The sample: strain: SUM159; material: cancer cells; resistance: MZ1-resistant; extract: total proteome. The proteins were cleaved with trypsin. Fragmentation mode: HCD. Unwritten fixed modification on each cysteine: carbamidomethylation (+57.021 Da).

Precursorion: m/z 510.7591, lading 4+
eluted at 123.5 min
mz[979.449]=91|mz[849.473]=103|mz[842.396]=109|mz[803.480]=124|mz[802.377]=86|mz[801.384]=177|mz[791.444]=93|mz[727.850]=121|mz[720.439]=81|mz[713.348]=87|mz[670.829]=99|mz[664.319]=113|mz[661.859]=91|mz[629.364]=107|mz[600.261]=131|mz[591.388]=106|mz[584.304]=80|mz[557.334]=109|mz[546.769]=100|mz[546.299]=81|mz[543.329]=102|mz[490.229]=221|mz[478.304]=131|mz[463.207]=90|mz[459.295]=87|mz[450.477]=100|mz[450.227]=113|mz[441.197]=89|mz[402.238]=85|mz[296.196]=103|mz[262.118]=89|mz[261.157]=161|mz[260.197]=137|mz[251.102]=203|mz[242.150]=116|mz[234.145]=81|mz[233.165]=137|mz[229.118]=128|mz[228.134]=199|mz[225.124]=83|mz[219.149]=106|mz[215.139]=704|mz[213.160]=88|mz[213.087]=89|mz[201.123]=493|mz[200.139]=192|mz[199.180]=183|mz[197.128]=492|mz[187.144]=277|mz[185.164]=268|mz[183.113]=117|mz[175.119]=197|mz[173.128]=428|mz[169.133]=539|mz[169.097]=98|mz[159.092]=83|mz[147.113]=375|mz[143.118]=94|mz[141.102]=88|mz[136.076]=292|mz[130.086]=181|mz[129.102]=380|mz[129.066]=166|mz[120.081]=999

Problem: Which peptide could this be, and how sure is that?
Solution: EIPVFNFTIHEIHCQR
Estimated confidence: firm, 99%

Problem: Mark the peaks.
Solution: 175.119 -> y1, 463.207 -> y3, 600.261 -> y4, 713.348 -> y5, 842.396 -> y6, 979.449 -> y7, 490.229 -> y7++, 546.769 -> y8++, 670.829 -> y10++, 727.850 -> y11++, 801.384 -> y12++, 450.227 -> y14++++, 225.124 -> b2-H2O, 215.139 -> a2, 120.081 -> F immonium, 450.477 -> y14++++ 13C